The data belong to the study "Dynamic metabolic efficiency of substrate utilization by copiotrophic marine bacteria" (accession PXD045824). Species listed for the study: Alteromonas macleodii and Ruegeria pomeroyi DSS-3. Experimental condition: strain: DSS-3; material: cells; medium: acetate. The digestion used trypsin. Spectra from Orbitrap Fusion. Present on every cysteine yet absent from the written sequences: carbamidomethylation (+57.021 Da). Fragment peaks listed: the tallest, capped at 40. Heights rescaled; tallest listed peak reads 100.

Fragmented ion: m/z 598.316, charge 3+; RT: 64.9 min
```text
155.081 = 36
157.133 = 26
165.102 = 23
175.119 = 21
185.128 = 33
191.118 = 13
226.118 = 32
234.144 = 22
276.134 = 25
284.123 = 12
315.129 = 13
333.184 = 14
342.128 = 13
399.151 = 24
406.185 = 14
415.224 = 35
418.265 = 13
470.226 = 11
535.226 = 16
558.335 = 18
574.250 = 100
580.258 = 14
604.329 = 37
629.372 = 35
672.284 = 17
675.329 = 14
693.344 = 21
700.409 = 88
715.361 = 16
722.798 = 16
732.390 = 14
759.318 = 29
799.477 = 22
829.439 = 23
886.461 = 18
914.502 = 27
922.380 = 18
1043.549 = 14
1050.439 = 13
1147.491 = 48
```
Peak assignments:
* 234.144 = y(2)
* 418.265 = y(4)
* 604.329 = y(6)
* 732.390 = y(7)
* 829.439 = y(8)
* 415.224 = y(8)++
* 886.461 = y(9)
* 580.258 = b(5)
* 693.344 = b(6)
* 715.361 = y(7)-NH3
* 675.329 = b(6)-H2O
* 1043.549 = b(10)-H2O
* 191.118 = a(2)
* 315.129 = int QGE
ID: FAHHSLLTGPQGEALSK - almost certain, 99%
PTMs: none; Formula: C80H125N23O24; Calculated monoisotopic mass: 1791.9268 Da; Bond coverage: 8 of 16; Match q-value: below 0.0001; Protein's organism: Ruegeria pomeroyi
Looks chimeric with: IAFQGEPGAYSHEACR (3+, m/z 598.27): y(1) 175.119, b(2) 185.128, y(3) 406.185, y(4) 535.226, y(5) 672.284, y(6) 759.318, y(7) 922.380, y(9) 1050.439, y(10) 1147.491